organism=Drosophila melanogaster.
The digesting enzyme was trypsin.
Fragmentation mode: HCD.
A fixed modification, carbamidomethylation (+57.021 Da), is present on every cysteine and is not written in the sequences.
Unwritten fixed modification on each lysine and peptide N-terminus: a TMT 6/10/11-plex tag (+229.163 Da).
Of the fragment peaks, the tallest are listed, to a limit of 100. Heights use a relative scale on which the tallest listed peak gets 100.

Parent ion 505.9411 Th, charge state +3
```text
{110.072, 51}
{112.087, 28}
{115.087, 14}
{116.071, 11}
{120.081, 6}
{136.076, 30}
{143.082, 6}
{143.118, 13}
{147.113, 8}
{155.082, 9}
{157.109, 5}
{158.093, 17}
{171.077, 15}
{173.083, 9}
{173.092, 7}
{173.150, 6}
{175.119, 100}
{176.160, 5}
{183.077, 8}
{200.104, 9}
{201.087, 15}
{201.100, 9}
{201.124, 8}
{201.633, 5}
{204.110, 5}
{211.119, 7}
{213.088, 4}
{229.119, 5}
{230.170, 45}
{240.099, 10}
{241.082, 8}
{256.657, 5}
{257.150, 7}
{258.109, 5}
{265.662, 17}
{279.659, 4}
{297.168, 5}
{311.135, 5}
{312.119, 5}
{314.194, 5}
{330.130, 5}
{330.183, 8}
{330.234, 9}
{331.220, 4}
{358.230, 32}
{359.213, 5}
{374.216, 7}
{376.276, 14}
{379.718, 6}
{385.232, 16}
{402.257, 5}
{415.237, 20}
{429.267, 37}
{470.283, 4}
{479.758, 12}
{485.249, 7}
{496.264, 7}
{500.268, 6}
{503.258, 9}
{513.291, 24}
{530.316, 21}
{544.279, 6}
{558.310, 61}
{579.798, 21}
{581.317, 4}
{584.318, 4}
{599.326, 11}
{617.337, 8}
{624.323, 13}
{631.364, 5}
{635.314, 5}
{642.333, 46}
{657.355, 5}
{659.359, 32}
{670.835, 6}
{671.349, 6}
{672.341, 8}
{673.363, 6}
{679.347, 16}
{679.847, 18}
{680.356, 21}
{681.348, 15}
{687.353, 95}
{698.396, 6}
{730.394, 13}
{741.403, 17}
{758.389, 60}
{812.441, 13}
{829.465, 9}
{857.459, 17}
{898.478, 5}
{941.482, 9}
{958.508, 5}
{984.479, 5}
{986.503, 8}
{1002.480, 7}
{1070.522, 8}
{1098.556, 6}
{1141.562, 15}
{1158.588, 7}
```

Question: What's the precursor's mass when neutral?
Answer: That works out to 1514.801 Da: (m/z − 1.00728) × 3.

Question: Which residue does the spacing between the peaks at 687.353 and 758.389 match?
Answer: They sit 71.036 apart, and that matches alanine (A) (residue mass 71.037).

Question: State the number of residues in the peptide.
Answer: 11 residues long.

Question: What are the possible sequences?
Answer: QAEEAVEQARR - firm

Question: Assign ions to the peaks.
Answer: 175.12: y1+; 331.22: y2+; 402.26: y3+; 201.63: y3++; 530.32: y4+; 265.66: y4++; 659.36: y5+; 330.18: y5++; 379.72: y6++; 829.47: y7+; 415.24: y7++; 958.51: y8+; 479.76: y8++; 544.28: y9++; 1158.59: y10+; 579.80: y10++; 358.23: b1+; 429.27: b2+; 558.31: b3+; 687.35: b4+; 758.39: b5+; 857.46: b6+; 986.50: b7+; 671.35: b10++; 157.11: y1-H2O+; 158.09: y1-NH3+; 314.19: y2-NH3+; 385.23: y3-NH3+; 513.29: y4-NH3+; 257.15: y4-NH3++; 642.33: y5-NH3+; 741.40: y6-NH3+; 812.44: y7-NH3+; 941.48: y8-NH3+; 1070.52: y9-NH3+; 1141.56: y10-NH3+; 330.23: a1+; 730.39: a5+; 500.27: precursor-NH3+++; 173.09: internal AE-CO; 183.08: internal AE-H2O; 200.10: internal QA; 201.09: internal AE; 201.12: internal VE-CO; 229.12: internal VE; 240.10: internal EQ-H2O; 258.11: internal EQ; 312.12: internal AEE-H2O; 330.13: internal AEE; 485.25: internal EQAR; 112.09: imm. R-NH3; 230.17: tag ion

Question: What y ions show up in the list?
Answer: y1, y2, y3, y4, y5, y6, y7, y8, y9 and y10.

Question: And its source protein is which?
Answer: Fas-associated factor (Faf2, O77047), residues 331 to 341.